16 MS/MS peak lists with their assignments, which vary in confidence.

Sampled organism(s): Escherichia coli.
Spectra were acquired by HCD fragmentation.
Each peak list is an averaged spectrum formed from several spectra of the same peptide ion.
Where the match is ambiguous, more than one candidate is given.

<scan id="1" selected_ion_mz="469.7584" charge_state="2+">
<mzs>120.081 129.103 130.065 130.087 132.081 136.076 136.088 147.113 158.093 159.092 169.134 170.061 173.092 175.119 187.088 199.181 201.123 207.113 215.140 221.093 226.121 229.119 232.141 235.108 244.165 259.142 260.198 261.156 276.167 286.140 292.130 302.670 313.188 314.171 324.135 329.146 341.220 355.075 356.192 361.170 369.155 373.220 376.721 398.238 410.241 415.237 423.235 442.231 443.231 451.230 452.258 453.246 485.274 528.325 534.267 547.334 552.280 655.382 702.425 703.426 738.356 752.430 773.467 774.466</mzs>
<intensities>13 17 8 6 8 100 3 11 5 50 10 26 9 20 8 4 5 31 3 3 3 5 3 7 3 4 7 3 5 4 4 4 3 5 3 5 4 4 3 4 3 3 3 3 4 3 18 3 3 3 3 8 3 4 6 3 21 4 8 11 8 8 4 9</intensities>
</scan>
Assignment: WPGLSGPPK
Estimated probability: 0.99
What each peak is: 129.10: y1-H2O; 130.09: y1-NH3; 147.11: y1; 159.09: imm. W; 244.17: y2; 341.22: y3; 376.72: y8++; 398.24: y4; 485.27: y5; 655.38: y7; 752.43: y8

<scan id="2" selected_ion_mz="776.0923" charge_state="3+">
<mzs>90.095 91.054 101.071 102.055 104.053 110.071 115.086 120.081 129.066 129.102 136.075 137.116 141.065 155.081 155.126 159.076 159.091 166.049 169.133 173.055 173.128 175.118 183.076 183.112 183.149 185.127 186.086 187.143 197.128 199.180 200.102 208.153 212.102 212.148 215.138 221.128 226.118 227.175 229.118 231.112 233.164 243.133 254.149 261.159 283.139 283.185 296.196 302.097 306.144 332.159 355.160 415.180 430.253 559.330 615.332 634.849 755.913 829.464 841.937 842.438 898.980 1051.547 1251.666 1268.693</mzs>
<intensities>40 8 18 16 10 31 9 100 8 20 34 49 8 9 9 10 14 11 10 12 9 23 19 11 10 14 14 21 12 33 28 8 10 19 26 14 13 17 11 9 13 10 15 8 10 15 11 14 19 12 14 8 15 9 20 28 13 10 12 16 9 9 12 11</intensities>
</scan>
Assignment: AQTFTLVAK[Label:13C(6)15N(2)]DLSDVTLGQFAGK[Label:13C(6)15N(2)]
Estimated probability: 0.90
What each peak is: 101.07: imm. Q; 120.08: imm. F; 137.12: y1-H2O; 155.13: y1; 183.08: b2-NH3; 200.10: b2; 212.15: y2; 283.14: b3-H2O; 283.19: y3; 430.25: y4; 615.33: y6; 829.46: y8

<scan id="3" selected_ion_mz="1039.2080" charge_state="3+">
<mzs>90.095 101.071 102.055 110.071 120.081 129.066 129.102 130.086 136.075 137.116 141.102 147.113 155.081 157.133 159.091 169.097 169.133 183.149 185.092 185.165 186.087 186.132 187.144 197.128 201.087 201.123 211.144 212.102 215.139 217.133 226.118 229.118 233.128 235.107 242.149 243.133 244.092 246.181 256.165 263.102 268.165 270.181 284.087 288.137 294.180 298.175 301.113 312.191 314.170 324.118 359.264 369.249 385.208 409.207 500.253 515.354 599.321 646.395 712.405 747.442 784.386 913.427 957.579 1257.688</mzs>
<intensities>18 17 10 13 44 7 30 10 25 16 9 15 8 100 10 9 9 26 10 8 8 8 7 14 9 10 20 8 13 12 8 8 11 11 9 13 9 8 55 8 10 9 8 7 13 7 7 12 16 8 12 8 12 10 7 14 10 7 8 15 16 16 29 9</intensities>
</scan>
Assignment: AIALEPDLIM[Carbamidomethyl]FDEPFVGQDPITMGVLVK
Estimated probability: 0.65
Also possible: AIALEPDLIMFDE[Carbamidomethyl]PFVGQDPITMGVLVK [0.05]; AIALEPDLIMFD[Carbamidomethyl]EPFVGQDPITMGVLVK [0.05]; AIALEPD[Carbamidomethyl]LIMFDEPFVGQDPITMGVLVK [0.05]
The fragments leave the site open.
What each peak is (top candidate): 101.07: imm. Q; 102.06: imm. E; 120.08: imm. F; 129.10: y1-H2O; 130.09: y1-NH3; 147.11: y1; 157.13: a2; 246.18: y2; 256.17: b3; 270.18: int(GVL); 288.14: int(MGV); 294.18: int(PIT-H2O); 301.11: int(GQD); 312.19: int(PIT); 314.17: int(ALE); 359.26: y3; 369.25: b4; 500.25: int(PITMG); 515.35: y5; 599.32: int(PITMGV); 646.40: y6; 747.44: y7; 957.58: y9; 1257.69: y12

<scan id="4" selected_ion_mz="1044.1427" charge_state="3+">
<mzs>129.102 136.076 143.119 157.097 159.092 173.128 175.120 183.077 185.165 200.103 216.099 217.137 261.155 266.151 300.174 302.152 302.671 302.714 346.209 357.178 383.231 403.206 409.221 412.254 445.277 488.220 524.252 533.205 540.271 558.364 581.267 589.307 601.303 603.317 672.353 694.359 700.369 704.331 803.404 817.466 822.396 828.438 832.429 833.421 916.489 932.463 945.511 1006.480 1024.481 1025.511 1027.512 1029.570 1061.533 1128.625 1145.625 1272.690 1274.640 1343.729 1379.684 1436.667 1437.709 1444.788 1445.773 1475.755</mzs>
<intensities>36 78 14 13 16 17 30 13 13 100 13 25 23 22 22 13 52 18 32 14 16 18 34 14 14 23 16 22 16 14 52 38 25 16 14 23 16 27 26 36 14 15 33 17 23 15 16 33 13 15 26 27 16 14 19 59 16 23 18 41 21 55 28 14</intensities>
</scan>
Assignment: GVYTNPNDGDEGYAAAVGGGLQW[Oxidation]QIGDSFR
Estimated probability: 0.90
What each peak is: 129.10: a2; 136.08: imm. Y; 157.10: b2; 159.09: imm. W; 175.12: y1; 302.15: b3-H2O; 403.21: b4-H2O; 409.22: y3; 524.25: y4; 581.27: y5; 694.36: y6; 822.40: y7; 1006.48: y8-H2O; 1024.48: y8; 1379.68: y12; 1436.67: y13

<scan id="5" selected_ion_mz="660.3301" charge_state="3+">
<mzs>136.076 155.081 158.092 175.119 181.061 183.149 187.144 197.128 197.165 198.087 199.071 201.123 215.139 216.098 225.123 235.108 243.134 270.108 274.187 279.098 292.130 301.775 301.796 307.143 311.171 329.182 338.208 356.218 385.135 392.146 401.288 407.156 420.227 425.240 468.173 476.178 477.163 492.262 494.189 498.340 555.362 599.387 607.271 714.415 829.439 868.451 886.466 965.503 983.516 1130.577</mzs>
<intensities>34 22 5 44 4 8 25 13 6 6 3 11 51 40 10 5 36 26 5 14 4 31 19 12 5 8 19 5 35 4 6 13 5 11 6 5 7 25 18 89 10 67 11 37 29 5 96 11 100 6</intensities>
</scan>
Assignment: ELLSQYDFPGDDTPI[Methyl]VR
Estimated probability: 0.99
What each peak is: 136.08: imm. Y; 155.08: int(PG); 158.09: y1-NH3; 175.12: y1; 198.09: int(SQ-H2O); 201.12: int(LS); 215.14: a2; 216.10: int(SQ); 225.12: b2-H2O; 243.13: b2; 270.11: int(PGD); 274.19: y2; 279.10: int(YD); 292.13: int(QY); 311.17: int(LSQ-H2O); 329.18: int(LSQ); 338.21: b3-H2O; 356.22: b3; 385.14: int(PGDD); 401.29: y3; 407.16: int(QYD); 425.24: b4-H2O; 492.26: y9++; 494.19: int(SQYD); 498.34: y4; 599.39: y5; 714.42: y6; 829.44: y7; 868.45: y8-H2O; 886.47: y8; 965.50: y9-H2O; 983.52: y9; 1130.58: y10

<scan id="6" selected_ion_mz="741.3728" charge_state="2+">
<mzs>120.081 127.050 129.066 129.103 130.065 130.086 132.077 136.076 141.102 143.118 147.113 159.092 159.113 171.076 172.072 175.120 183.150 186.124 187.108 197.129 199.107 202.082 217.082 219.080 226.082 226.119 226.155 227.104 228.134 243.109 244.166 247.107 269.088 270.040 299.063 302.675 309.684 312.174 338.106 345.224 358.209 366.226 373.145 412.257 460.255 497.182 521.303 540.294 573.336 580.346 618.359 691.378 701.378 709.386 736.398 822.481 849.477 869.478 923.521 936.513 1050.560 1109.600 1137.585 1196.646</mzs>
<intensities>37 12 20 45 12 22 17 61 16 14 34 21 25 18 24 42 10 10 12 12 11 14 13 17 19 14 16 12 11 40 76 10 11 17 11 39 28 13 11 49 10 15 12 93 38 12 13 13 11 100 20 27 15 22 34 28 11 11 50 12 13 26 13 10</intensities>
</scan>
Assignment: GNNSWTLEPAPAPK
Estimated probability: 0.99
What each peak is: 129.10: y1-H2O; 130.09: y1-NH3; 147.11: y1; 159.09: imm. W; 172.07: b2; 226.16: y2-H2O; 244.17: y2; 269.09: b3-NH3; 373.15: b4; 412.26: y4; 580.35: y6; 691.38: y7-H2O; 709.39: y7; 923.52: y9; 1109.60: y10

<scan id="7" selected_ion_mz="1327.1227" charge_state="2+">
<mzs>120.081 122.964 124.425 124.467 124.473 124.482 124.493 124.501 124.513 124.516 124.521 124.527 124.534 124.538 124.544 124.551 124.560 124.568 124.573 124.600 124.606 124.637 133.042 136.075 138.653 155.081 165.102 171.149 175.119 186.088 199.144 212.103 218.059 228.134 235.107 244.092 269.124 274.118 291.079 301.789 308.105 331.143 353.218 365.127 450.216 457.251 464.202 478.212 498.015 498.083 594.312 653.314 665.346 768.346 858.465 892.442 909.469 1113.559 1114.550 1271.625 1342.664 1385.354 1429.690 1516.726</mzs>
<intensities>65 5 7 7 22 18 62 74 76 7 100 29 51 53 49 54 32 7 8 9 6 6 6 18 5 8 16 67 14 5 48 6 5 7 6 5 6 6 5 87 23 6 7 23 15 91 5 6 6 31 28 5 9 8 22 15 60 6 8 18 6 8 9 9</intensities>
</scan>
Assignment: VVFC[Carbamidomethyl]GINPGLS[Phospho]SAGTGFPFAHPANR
Estimated probability: 0.70
Also possible: VVFC[Carbamidomethyl]GINPGLSS[Phospho]AGTGFPFAHPANR [0.20]
The fragments leave the site open.
What each peak is (top candidate): 120.08: imm. F; 133.04: imm. C(cam); 171.15: a2; 175.12: y1; 199.14: b2; 269.12: int(NPG); 331.14: int(C[Carbamidomethyl]GI); 365.13: int(FC[Carbamidomethyl]G); 457.25: y4; 464.20: int(VFC[Carbamidomethyl]G); 478.21: int(FC[Carbamidomethyl]GI); 594.31: y5; 665.35: y6; 892.44: y8-NH3; 909.47: y8; 1113.56: y10; 1271.63: y12; 1342.66: y13; 1429.69: y14

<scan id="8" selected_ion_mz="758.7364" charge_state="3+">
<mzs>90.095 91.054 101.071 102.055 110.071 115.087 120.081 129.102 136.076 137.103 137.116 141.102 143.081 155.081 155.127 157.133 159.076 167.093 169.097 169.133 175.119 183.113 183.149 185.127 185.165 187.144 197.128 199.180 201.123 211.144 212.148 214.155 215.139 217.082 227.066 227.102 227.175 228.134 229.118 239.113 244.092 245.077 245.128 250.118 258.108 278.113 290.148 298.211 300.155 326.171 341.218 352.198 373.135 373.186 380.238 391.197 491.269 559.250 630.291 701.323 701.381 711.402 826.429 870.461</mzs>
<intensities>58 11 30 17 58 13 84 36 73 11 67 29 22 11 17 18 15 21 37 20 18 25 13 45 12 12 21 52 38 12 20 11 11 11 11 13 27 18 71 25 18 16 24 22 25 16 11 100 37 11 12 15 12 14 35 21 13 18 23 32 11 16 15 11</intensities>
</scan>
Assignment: LDAALQDEVAASEGFLK[Label:13C(6)15N(2)]QPAGK[Label:13C(6)15N(2)]
Estimated probability: 0.60
What each peak is: 101.07: imm. Q; 102.06: imm. E; 120.08: imm. F; 137.12: y1-H2O; 155.13: y1; 201.12: a2; 212.15: y2; 229.12: b2; 300.16: b3; 380.24: y4; 491.27: y5-NH3; 701.38: y14-NH3++

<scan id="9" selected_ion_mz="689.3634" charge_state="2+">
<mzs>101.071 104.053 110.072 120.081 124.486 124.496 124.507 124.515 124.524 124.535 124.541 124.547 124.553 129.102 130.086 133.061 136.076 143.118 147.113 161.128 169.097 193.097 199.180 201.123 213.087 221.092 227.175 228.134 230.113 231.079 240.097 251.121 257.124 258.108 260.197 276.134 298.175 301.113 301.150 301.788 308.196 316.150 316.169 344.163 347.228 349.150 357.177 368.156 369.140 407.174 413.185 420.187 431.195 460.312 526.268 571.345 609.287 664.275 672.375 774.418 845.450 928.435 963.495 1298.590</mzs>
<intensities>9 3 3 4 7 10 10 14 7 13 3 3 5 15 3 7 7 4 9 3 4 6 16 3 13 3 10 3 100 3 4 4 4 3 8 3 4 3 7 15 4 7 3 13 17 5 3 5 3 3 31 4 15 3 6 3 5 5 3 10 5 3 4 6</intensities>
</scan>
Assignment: GYQALAPTGALGMK
Estimated probability: 0.90
What each peak is: 101.07: imm. Q; 104.05: imm. M; 129.10: y1-H2O; 130.09: y1-NH3; 136.08: imm. Y; 147.11: y1; 193.10: a2; 221.09: b2; 349.15: b3; 420.19: b4; 774.42: y8; 845.45: y9

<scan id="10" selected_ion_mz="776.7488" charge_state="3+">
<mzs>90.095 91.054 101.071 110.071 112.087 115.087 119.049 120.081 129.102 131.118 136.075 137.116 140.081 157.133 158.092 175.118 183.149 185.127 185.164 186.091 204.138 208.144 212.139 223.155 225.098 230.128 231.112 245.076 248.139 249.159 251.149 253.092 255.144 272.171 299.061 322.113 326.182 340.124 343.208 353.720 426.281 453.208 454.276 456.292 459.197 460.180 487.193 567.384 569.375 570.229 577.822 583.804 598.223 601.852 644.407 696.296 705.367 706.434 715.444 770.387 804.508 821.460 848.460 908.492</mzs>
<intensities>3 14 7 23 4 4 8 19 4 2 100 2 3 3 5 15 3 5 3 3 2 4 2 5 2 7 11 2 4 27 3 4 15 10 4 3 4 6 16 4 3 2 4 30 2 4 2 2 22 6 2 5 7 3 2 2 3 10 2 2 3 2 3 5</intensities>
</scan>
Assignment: DPESK[Label:13C(6)15N(2)]APK[Label:13C(6)15N(2)]YIQFSDHIIAPR
Estimated probability: 0.90
What each peak is: 101.07: imm. Q; 110.07: imm. H; 112.09: imm. R-NH3; 120.08: imm. F; 136.08: imm. Y; 157.13: int(IA-CO); 158.09: y1-NH3; 175.12: y1; 185.13: int(IA); 223.16: int(HI-CO); 225.10: int(DH-CO); 251.15: int(HI); 253.09: int(DH); 255.14: y2-NH3; 272.17: y2; 322.11: int(SDH-H2O); 326.18: y3-NH3; 340.12: int(SDH); 343.21: y3; 353.72: y6++; 453.21: int(SDHI); 456.29: y4; 487.19: int(FSDH); 569.38: y5; 583.80: y10-NH3++; 706.43: y6; 821.46: y7; 908.49: y8

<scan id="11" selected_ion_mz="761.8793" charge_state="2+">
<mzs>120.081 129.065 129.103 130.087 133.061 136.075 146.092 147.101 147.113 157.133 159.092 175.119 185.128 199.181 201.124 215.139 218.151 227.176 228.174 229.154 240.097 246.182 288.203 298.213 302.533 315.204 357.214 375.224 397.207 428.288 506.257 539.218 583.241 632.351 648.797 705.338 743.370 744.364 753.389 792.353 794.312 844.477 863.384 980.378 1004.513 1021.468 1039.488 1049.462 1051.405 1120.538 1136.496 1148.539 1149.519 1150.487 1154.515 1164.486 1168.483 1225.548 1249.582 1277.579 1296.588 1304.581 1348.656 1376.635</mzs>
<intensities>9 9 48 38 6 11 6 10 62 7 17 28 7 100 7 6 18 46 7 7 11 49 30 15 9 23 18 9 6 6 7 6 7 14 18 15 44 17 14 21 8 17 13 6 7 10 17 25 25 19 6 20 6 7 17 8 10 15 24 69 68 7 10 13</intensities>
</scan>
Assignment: IIAADNGDAWVEVK + a sodium ion in place of a proton (+21.982 Da) (site open)
Estimated probability: 0.99
What each peak is: 129.10: y1-H2O; 130.09: y1-NH3; 147.11: y1; 157.13: int(IA-CO); 159.09: imm. W; 185.13: int(IA); 199.18: a2; 227.18: b2; 228.17: y2-H2O; 229.15: y2-NH3; 246.18: y2; 298.21: b3; 357.21: y3-H2O; 375.22: y3; 648.80: y12++; 705.34: y13++; 792.35: b8; 863.38: b9; 1021.47: y9-H2O; 1039.49: y9; 1049.46: b10; 1120.54: a11; 1136.50: y10-H2O; 1148.54: b11; 1154.52: y10; 1225.55: y11; 1249.58: a12; 1277.58: b12; 1296.59: y12

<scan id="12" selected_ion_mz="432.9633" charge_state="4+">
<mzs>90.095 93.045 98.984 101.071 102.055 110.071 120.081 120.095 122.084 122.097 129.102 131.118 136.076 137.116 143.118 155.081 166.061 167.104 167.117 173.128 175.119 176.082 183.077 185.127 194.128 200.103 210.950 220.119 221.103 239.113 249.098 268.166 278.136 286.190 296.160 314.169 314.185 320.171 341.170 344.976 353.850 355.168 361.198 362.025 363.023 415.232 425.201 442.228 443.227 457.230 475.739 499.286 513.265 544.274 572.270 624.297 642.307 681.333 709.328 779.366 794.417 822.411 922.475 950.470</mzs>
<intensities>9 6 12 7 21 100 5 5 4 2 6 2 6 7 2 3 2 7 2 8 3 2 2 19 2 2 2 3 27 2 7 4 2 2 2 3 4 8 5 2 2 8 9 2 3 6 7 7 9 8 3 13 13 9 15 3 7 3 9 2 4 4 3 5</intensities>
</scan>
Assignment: R[Label:13C(6)15N(4)]FEEHLQHEAQER[Label:13C(6)15N(4)]
Estimated probability: 0.99
What each peak is: 101.07: imm. Q; 102.06: imm. E; 110.07: imm. H; 120.08: imm. F; 167.12: y1-H2O; 185.13: y1; 200.10: int(AQ); 286.19: a2; 296.16: y2-H2O; 314.17: y2; 314.19: b2; 355.17: b5++; 415.23: a3; 442.23: y3; 443.23: b3; 475.74: b7++; 513.27: y4; 544.27: a4; 572.27: b4; 624.30: y5-H2O; 642.31: y5; 681.33: a5; 709.33: b5; 779.37: y6; 794.42: a6; 822.41: b6; 922.48: a7; 950.47: b7

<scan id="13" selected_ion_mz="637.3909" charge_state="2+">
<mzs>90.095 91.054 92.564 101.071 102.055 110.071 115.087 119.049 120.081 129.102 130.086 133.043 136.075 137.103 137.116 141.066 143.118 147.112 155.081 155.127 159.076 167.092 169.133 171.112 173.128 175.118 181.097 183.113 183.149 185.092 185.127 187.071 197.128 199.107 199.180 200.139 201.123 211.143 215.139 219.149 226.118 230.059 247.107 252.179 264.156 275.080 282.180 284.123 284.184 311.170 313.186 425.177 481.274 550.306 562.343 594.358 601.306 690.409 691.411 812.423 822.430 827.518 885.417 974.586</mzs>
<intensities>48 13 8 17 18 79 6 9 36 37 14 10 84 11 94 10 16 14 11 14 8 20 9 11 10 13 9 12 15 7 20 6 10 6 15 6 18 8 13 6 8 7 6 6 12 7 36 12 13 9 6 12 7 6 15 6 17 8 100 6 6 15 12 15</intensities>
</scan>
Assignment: LSVFK[Label:13C(6)15N(2)]PIAQPR[Label:13C(6)15N(4)]
Estimated probability: 0.99
What each peak is: 101.07: imm. Q; 120.08: imm. F; 173.13: a2; 183.11: b2-H2O; 185.13: y1; 201.12: b2; 282.18: y2; 313.19: int(IAQ); 481.27: y4; 594.36: y5; 691.41: y6; 827.52: y7; 974.59: y8

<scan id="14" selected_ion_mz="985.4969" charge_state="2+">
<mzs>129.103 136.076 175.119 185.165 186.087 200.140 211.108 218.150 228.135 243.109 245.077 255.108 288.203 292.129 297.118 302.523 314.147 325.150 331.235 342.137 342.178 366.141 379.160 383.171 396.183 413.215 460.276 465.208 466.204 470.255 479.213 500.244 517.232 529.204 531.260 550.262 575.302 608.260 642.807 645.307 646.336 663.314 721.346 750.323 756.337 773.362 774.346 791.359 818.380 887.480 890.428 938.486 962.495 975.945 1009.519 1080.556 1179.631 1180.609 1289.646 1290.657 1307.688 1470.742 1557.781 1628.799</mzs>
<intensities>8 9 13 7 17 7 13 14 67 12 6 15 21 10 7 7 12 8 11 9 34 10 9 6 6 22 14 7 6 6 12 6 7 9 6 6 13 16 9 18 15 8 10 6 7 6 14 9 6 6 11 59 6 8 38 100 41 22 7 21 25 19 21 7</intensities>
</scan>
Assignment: VQNASYQVAAYL[Oxidation]ADEIAK
Estimated probability: 0.99
What each peak is: 129.10: y1-H2O; 136.08: imm. Y; 186.09: int(NA); 200.14: a2; 211.11: b2-NH3; 218.15: y2; 228.14: b2; 243.11: int(QN); 245.08: int(DE); 292.13: int(YQ); 314.15: int(QNA); 325.15: b3-NH3; 331.24: y3; 342.18: b3; 379.16: int(SYQ); 396.18: b4-NH3; 413.22: b4; 460.28: y4; 479.21: int(YL[Oxidation]AD); 500.24: b5; 575.30: y5; 645.31: b6-H2O; 646.34: y6; 663.31: b6; 773.36: b7-H2O; 774.35: b7-NH3; 791.36: b7; 890.43: b8; 938.49: y8; 1009.52: y9; 1080.56: y10; 1179.63: y11; 1290.66: y12-NH3; 1307.69: y12; 1470.74: y13; 1557.78: y14; 1628.80: y15

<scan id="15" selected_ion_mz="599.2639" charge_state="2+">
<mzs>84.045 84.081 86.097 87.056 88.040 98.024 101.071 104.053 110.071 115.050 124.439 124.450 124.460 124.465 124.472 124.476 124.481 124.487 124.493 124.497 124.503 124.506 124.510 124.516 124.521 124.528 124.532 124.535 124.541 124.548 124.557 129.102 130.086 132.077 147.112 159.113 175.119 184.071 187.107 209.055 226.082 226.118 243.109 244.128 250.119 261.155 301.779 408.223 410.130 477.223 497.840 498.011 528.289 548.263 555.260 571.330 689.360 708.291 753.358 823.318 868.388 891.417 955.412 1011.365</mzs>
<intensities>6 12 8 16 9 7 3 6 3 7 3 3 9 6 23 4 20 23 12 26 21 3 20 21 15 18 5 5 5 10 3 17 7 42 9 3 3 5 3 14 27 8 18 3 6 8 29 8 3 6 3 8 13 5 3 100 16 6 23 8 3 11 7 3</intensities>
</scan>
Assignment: NQSDPTM[Oxidation]FNK
Estimated probability: 0.55
Also possible: NQSN[Deamidated]PTM[Oxidation]FNK [0.35]
What each peak is (top candidate): 84.05: imm. Q-NH3; 84.08: imm. K-NH3; 87.06: a1; 88.04: imm. D; 101.07: imm. Q; 104.05: imm. M; 129.10: y1-H2O; 130.09: y1-NH3; 147.11: y1; 226.08: b2-NH3; 243.11: b2; 244.13: y2-NH3; 261.16: y2; 408.22: y3; 555.26: y4; 689.36: y6-CH4SO; 753.36: y6; 868.39: y7; 891.42: y8-CH4SO; 955.41: y8

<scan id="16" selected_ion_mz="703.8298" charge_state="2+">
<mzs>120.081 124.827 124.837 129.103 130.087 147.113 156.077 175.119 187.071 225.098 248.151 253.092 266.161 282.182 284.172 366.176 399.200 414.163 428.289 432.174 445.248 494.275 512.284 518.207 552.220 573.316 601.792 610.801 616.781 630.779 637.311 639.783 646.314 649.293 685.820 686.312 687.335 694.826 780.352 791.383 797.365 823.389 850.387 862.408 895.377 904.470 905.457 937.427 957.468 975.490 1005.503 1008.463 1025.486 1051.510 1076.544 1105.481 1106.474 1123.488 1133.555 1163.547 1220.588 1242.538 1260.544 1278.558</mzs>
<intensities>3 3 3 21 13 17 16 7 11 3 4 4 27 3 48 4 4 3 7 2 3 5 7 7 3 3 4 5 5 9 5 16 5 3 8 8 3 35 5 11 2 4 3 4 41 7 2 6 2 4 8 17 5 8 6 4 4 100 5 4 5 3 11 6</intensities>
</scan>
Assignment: DASGTINVDIDHK, carrying a sodium ion in place of a proton (+21.982 Da) at an undetermined site
Estimated probability: 0.99
What each peak is: 129.10: y1-H2O; 130.09: y1-NH3; 147.11: y1; 187.07: b2; 225.10: int(DH-CO); 253.09: int(DH); 266.16: y2-H2O; 284.17: y2; 366.18: y6-NH3++; 399.20: y3; 414.16: b5-H2O; 432.17: b5; 494.28: y4-H2O; 512.28: y4; 601.79: y11-H2O++; 610.80: y11++; 630.78: b12++; 637.31: y12-H2O++; 646.31: y12++; 649.29: y5; 694.83: parent-H2O++; 862.41: y7; 895.38: b9; 957.47: y8-H2O; 975.49: y8; 1008.46: b10; 1076.54: y9; 1105.48: b11-H2O; 1106.47: b11-NH3; 1123.49: b11; 1133.56: y10; 1220.59: y11; 1242.54: b12-H2O; 1260.54: b12